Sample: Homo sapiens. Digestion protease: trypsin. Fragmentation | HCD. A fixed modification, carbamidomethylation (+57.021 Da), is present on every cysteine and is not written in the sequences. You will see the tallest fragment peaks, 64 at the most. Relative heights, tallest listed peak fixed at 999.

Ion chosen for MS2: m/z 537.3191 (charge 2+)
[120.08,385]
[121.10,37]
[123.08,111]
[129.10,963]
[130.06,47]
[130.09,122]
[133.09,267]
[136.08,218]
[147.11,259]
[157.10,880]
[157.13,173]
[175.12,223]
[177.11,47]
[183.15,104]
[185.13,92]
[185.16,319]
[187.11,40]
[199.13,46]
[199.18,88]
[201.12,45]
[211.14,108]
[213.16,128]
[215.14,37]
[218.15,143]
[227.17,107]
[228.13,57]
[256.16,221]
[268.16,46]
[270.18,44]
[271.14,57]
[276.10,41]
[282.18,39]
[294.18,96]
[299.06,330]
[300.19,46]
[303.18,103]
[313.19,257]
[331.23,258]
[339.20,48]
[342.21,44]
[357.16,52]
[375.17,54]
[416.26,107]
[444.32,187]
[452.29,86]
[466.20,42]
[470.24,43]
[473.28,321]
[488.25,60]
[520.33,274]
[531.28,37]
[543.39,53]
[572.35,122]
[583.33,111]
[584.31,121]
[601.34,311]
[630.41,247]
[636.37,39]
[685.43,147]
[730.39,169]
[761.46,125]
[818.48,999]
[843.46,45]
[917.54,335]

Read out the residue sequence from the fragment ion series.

The 2+ precursor ion, m/z 537.3191, has neutral mass 1072.624 Da.

y ladder from the C-terminus, baseline water + proton = 19.018:
y1 147.11: +128.09 = K
y2 218.15: +71.04 = A
y3 331.23: +113.08 = L/I
y4 444.32: +113.09 = L/I
y5 543.39: +99.07 = V
y6 630.41: +87.02 = S
y7 761.46: +131.05 = M
y8 818.48: +57.02 = G
y9 917.54: +99.06 = V
Intact peptide (MH+) less the final y ion: 156.09 = a gap that may be R, or G + V (this step gives no order)

b-ion series, N-terminus onward, starting at 1.007 (a proton):
b? 157.10: +156.09 = a gap that may be R, or G + V (this step gives no order)
b? 256.16: +99.06 = V
b? 313.19: +57.03 = G

The steps fix [gap 156.09]VGMSVLLAK, where a mass stands for residues that they leave open. Any L could be I.

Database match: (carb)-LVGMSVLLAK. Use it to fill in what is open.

156.09 = (carb)-L (calculated 156.090)
Whole peptide: calculated 1072.631 Da, measured 1072.624.

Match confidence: 0.99
Labelled peaks: {"a1": 129.10, "y1-NH3": 130.09, "y1": 147.11, "b1": 157.10, "internal LA-CO": 157.13, "internal LA": 185.13, "internal VL-CO": 185.16, "internal SV": 187.11, "internal LL-CO": 199.18, "y2-NH3": 201.12, "internal VL": 213.16, "y2": 218.15, "internal LL": 227.17, "b2": 256.16, "internal GMS": 276.10, "internal SVL-H2O": 282.18, "internal SVL": 300.19, "b3": 313.19, "y3": 331.23, "internal VGMS": 375.17, "y4": 444.32, "y5": 543.39, "y6": 630.41, "y7": 761.46, "y8": 818.48, "y9": 917.54}